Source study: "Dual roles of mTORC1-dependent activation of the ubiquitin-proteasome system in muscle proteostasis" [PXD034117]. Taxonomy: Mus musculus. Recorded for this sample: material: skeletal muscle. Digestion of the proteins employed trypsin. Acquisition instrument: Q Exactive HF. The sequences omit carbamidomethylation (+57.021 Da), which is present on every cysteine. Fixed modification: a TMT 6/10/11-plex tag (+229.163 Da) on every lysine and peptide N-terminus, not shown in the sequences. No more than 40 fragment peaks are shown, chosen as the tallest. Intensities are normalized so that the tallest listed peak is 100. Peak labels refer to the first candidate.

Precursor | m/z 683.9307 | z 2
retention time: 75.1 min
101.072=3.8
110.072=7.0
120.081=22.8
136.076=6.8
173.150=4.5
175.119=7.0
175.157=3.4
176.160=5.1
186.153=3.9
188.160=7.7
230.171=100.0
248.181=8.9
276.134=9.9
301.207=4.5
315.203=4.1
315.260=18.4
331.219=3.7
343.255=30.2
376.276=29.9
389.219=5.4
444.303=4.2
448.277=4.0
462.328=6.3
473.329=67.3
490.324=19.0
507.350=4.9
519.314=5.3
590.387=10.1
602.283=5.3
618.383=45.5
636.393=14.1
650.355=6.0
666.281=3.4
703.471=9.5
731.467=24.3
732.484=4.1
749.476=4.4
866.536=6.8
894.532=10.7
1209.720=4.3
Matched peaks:
| m/z | ion |
|---|---|
| 101.072 | immonium Q |
| 120.081 | immonium F |
| 136.076 | immonium Y |
| 230.171 | whole tag |
| 276.134 | int FQ |
| 315.260 | a1+ |
| 343.255 | b1+ |
| 376.276 | y1+ |
| 389.219 | int FQL |
| 462.328 | a2+ |
| 473.329 | y2+ |
| 490.324 | b2+ |
| 590.387 | a3+ |
| 618.383 | b3+ |
| 636.393 | y3+ |
| 703.471 | a4+ |
| 731.467 | b4+ |
| 749.476 | y4+ |
| 866.536 | a5+ |
| 894.532 | b5+ |
Sequences that fit: {"LFQLYPK": "99%"}
PTMs: only the fixed ones | Monoisotopic mass: 1365.8426 Da | Share of listed intensity explained: 81% | Bond coverage: 6 of 6 | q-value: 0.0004 | Species: Mus musculus | Neutral mass: 1365.847 Da | Order not shown by the fragments: none